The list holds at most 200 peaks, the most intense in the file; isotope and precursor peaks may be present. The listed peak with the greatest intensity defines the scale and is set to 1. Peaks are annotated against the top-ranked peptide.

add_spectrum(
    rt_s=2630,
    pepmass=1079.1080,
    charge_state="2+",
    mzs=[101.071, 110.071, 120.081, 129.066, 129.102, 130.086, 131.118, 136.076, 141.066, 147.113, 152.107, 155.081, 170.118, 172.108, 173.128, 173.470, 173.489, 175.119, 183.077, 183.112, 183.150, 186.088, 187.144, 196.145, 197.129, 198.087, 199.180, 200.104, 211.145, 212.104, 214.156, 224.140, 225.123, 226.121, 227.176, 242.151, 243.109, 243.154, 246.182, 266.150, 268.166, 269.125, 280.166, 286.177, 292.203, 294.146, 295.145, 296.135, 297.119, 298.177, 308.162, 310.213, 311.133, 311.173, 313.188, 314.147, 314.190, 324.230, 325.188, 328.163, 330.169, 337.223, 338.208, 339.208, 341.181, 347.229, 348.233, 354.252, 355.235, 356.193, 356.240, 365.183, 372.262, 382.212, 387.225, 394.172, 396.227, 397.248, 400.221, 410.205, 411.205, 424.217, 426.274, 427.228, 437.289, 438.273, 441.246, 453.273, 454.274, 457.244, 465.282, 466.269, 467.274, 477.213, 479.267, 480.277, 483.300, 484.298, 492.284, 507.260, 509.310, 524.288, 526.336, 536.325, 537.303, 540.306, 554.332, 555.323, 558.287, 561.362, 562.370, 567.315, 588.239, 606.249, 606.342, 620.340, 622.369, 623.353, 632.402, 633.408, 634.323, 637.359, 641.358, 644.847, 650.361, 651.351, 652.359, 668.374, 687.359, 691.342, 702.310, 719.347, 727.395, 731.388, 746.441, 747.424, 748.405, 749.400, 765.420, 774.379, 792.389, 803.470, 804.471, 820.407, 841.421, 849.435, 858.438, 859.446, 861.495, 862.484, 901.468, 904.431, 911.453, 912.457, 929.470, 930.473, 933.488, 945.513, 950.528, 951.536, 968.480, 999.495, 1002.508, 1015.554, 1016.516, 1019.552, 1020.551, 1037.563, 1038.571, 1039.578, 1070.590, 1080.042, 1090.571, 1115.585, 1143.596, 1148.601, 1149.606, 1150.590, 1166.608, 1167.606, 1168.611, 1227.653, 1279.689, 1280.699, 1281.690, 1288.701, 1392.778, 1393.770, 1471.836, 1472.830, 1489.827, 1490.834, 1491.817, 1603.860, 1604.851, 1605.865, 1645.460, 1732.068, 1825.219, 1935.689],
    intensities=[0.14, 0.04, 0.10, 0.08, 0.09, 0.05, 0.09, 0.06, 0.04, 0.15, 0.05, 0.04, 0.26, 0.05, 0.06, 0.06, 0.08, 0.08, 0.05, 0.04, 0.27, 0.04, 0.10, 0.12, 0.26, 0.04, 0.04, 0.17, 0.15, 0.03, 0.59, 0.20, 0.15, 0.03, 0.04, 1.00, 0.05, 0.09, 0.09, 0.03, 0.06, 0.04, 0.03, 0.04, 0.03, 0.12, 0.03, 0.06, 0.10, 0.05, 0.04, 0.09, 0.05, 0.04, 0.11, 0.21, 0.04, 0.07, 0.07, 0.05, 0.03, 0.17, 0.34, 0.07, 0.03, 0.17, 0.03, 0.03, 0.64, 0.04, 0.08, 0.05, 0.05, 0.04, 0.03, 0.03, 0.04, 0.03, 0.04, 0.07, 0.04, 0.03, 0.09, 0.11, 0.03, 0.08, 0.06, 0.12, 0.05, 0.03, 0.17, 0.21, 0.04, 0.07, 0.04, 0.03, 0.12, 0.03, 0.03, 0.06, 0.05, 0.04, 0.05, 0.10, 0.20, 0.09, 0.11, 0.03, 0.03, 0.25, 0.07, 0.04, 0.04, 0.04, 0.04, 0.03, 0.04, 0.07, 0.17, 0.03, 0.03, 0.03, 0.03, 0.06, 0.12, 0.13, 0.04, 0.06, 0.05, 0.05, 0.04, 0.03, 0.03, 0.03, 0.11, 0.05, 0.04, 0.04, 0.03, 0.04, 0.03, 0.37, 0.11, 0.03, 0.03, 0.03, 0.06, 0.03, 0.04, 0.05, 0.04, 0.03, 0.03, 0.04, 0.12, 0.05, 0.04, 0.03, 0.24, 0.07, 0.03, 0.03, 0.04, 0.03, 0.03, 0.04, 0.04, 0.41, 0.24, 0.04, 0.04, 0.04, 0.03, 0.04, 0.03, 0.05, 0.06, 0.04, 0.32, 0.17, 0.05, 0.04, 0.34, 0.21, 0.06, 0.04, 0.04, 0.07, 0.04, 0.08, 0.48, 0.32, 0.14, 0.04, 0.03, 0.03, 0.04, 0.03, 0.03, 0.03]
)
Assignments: 242.151 b2, 355.235 b3, 214.156 a2, 1489.827 y13, 1037.563 y9, 803.470 y7, 338.208 b3-NH3, 1279.689 y11, 1490.834 y13 iso1, 1166.608 y10, 183.150 PI-CO internal, 561.362 y4, 1038.571 y9 iso1, 950.528 y8, 1280.699 y11 iso1, 466.269 b4-NH3, 314.147 QAN internal, 224.140 b2-H2O, 537.303 b5-NH3, 465.282 b4-H2O, 347.229 y3, 1167.606 y10 iso1, 337.223 b3-H2O, 200.104 QA internal, 632.402 y5, 211.145 PI internal, 225.123 b2-NH3, 147.113 y1, 101.071 a1, 651.351 b6-NH3, 650.361 b6-H2O, 483.300 b4, 453.273 PILE internal, 554.332 b5, 313.188 LQA internal, 427.228 LQAN internal, 804.471 y7 iso1, 746.441 y6, 536.325 b5-H2O, 120.081 immonium F, 129.102 y1-H2O, 243.154 b2 iso1, 426.274 LLQA internal, 246.182 y2, 540.306 PILES internal, 356.240 b3 iso1, 438.273 NPIL internal, 324.230 PIL internal, 951.536 y8 iso1, 325.188 NPI internal, 339.208 b3-NH3 iso1, 562.370 y4 iso1, 1149.606 y10-H2O iso1, 668.374 b6, 1168.611 y10 iso2, 747.424 b7-H2O, 1148.601 y10-H2O, 243.109 GNA internal, 454.274 PILE internal iso1, 172.108 QA-CO internal, 130.086 y1-NH3, 526.336 a5, 1603.860 y14, 748.405 b7-NH3, 286.177 AK(hib) internal, 652.359 b6-NH3 iso1, 1039.578 y9 iso2, 186.088 AN internal, 227.176 LL internal, 400.221 NAK(hib) internal, 199.180 LL-CO internal, 396.227 ANPI internal, 467.274 b4-NH3 iso1, 1019.552 y9-H2O, 1070.590 prec-NH3++, 1020.551 y9-H2O iso1, 314.190 LQA internal iso1, 1392.778 y12, 387.225 AK(hib)T internal, 212.104 NP internal, 330.169 LES internal, 765.420 b7, 348.233 y3 iso1, 1604.851 y14 iso1, 457.244 GNAK(hib) internal, 633.408 y5 iso1, 1605.865 y14 iso2
Candidates, best first:
* QLLQANPILESFGNAK(hib)TVK, 0.90
Modifications: hydroxyisobutyrylation on K16
Theoretical neutral mass: 2156.1841 Da
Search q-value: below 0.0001
Taxon: Mus musculus
Residues whose order the peaks leave open: Q1-L2

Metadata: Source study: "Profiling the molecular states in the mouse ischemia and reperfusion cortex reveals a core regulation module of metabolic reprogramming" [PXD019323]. In terms of species, the sample is from Mus musculus. Brain tissue lysed in 8 M urea, reduced, alkylated, trypsin digested; lactylpeptides enriched with pan anti-lactyllysine antibody beads; nanoLC (EASY-nLC 1000, 15 cm C18) on Q Exactive Plus, DDA top 12. Proteins were digested with trypsin. Precursors were fragmented using HCD; instrument: Q Exactive Plus.